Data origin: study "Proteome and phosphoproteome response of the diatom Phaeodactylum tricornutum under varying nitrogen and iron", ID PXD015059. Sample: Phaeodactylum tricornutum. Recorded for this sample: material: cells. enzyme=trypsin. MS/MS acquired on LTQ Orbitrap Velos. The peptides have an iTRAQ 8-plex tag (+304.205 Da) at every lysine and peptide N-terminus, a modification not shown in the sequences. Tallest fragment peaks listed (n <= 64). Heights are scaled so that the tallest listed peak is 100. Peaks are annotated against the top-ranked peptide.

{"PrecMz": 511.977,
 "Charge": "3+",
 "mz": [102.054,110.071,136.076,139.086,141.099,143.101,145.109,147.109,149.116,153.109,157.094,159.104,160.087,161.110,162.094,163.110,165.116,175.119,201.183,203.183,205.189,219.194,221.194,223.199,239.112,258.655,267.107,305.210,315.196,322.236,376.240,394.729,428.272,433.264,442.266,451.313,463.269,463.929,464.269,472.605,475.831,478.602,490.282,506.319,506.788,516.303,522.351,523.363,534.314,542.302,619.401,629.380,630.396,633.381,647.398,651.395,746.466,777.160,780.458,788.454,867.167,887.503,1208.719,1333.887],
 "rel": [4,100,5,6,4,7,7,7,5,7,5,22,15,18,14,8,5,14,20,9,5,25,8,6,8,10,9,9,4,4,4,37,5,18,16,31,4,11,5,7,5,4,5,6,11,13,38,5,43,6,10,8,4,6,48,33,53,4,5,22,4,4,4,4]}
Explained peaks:
mz,ion
451.31,y1 +K
522.35,y2 +A
651.40,y3 +E
788.45,y4 +H
394.73,y4++
433.26,b1 +Q
534.31,b2 +T
647.40,b3 +L
746.47,b4 +V
442.27,b5++ +H
506.79,b6++ +E
542.30,b7++ +A
633.38,y3-H2O
516.30,b2-H2O
629.38,b3-H2O
506.32,a2
619.40,a3
239.11,internal-HE-CO
267.11,internal-HE
102.05,imm(E)
110.07,imm(H)
305.21,tag ion
Potential peptides: {"QTLVHEAK": "near certain"}
Matched intensity: 62%; Taxon: Phaeodactylum tricornutum; Precursor neutral mass: 1532.909 Da